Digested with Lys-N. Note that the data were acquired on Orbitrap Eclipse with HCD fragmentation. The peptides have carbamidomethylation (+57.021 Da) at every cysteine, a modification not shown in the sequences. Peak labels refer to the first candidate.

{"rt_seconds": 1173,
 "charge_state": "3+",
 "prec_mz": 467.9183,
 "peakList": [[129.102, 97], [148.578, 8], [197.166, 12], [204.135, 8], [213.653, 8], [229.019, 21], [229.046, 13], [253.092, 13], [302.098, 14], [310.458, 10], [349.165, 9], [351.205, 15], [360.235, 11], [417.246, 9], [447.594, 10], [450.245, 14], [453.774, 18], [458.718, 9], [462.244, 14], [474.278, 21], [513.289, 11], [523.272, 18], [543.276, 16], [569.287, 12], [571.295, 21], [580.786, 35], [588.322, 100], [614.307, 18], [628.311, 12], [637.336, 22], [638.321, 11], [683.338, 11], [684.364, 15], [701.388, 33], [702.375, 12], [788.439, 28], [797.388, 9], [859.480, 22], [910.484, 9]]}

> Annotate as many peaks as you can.
204.135: y2 +KG, 360.235: y3 +R, 474.278: y4 +N, 588.322: y5 +N, 351.205: y6++ +I, 788.439: y7 +S, 859.480: y8 +A, 523.272: y10++ +GE, 580.786: y11++ +D, 637.336: y12++ +L, 543.276: b5, 614.307: b6 +A, 571.295: y5-NH3, 683.338: b7-H2O, 462.244: parent-NH3+++, 302.098: int DGE, 513.289: int NNRK

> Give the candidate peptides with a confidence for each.
KLDGEASINNRKG
Certainty: 0.99
Other contenders: -

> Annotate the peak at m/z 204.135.
The ion at m/z 204.135 is y2, corresponding to the last 2 residues (KG), charge 1+.

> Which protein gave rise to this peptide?
Activator of 90 kDa heat shock protein ATPase homolog 1 (AHSA1, O95433), residues 63 to 75.

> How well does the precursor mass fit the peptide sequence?
Theoretical m/z = 467.9197, thus error = -2.9 ppm.

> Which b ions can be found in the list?
b5 and b6.